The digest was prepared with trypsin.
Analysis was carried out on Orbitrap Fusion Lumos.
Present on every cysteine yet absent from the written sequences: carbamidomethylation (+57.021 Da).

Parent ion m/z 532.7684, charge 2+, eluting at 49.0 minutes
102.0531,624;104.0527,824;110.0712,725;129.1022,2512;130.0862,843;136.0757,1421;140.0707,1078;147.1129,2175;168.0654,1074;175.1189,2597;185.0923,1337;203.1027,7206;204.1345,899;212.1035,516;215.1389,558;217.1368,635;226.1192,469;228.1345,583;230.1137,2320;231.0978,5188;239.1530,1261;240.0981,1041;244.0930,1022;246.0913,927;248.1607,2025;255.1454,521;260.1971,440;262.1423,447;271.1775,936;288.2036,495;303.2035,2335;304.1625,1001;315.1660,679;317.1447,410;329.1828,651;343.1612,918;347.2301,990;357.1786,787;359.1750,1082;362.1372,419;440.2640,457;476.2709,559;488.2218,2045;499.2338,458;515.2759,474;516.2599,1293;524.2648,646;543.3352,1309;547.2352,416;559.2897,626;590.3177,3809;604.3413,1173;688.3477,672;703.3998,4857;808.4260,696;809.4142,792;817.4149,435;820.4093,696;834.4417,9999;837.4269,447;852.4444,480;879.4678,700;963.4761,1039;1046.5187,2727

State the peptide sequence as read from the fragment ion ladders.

The precursor, m/z 532.7684 with charge state 2+, has neutral mass 1063.522 Da.

y series from the C-terminal end, starting value H2O + H+ (19.018):
y1 147.1129: +128.0951 = K
y2 248.1607: +101.0478 = T
y3 347.2301: +99.0694 = V
y4 476.2709: +129.0408 = E
y5 590.3177: +114.0468 = N
y6 703.3998: +113.0821 = L/I
y7 834.4417: +131.0419 = M
y8 963.4761: +129.0344 = E
Intact peptide (MH+) less the final y ion: 101.05 = T

b ions in order from the N-terminus, measured from a proton (1.007):
b2 231.0978: +230.0905 = perhaps E + T, or M + V (order unknown)
b3 362.1372: +131.0394 = M

Answer: the peptide is TEMLNEVTK, with calculated mass 1063.522 Da. These steps cannot tell L from I.

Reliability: 99%
Matched peaks: imm(M) (104.0527) | y1-H2O (129.1022) | y1-NH3 (130.0862) | y1 (147.1129) | a2 (203.1027) | int(LN) (228.1345) | b2 (231.0978) | int(NE) (244.0930) | y2 (248.1607) | int(NEV) (343.1612) | y3 (347.2301) | int(LNE) (357.1786) | int(MLN) (359.1750) | b3 (362.1372) | y4 (476.2709) | int(EMLN) (488.2218) | y5 (590.3177) | y6 (703.3998) | y7-NH3 (817.4149) | y7 (834.4417) | y8 (963.4761)